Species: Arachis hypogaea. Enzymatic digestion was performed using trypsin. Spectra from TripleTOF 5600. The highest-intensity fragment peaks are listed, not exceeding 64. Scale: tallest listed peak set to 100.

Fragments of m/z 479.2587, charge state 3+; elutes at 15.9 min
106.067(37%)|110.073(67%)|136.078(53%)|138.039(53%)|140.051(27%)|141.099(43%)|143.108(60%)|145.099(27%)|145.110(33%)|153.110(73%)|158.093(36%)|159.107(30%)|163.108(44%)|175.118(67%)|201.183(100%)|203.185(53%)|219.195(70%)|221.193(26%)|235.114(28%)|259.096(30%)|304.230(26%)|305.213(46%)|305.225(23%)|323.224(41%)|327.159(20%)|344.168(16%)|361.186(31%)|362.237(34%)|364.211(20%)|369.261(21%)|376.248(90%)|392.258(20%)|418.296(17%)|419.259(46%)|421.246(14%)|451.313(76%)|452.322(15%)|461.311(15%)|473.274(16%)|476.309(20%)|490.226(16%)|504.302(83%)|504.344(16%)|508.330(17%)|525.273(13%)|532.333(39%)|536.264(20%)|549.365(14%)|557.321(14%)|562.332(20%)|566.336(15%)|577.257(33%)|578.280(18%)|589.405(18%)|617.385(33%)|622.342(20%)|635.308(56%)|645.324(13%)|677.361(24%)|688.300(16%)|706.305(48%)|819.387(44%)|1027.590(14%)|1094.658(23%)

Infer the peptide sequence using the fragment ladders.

The uncharged mass of the precursor at m/z 479.2587 (3+) is 1434.754 Da.

The y series is read from the C-terminus and starts from water plus a proton (19.018):
y1 175.118: +156.100 = R
y 361.186: +186.068 = a gap (could be W, or A + D, or E + G, in either order)
y 490.226: +129.040 = E
y 577.257: +87.031 = S
y 706.305: +129.048 = E
y 819.387: +113.082 = L/I
Intact peptide (MH+) less the final y ion: 616.37 = a gap, left open

b series, read from the N-terminus, starting from a proton (1.007):
b1 376.248: +375.241 = A with the terminal +304.21
b2 504.302: +128.054 = Q
b3 617.385: +113.083 = L/I

That gives [iTRAQ8plex]-AQLLESE[gap 186.068]R; these steps do not settle the rest. L stands for leucine or isoleucine, which have the same mass.

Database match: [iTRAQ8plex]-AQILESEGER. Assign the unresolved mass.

The gap of 186.068 is GE, calculated 186.064.
The whole peptide comes to 1434.762 Da, against 1434.754 measured.

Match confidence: 0.99
Peak annotations:
* 158.093 = y1-NH3
* 175.118 = y1
* 305.213 = cleaved tag
* 361.186 = y3
* 376.248 = b1
* 476.309 = a2
* 490.226 = y4
* 504.302 = b2
* 577.257 = y5
* 589.405 = a3
* 617.385 = b3
* 688.300 = y6-H2O
* 706.305 = y6
* 819.387 = y7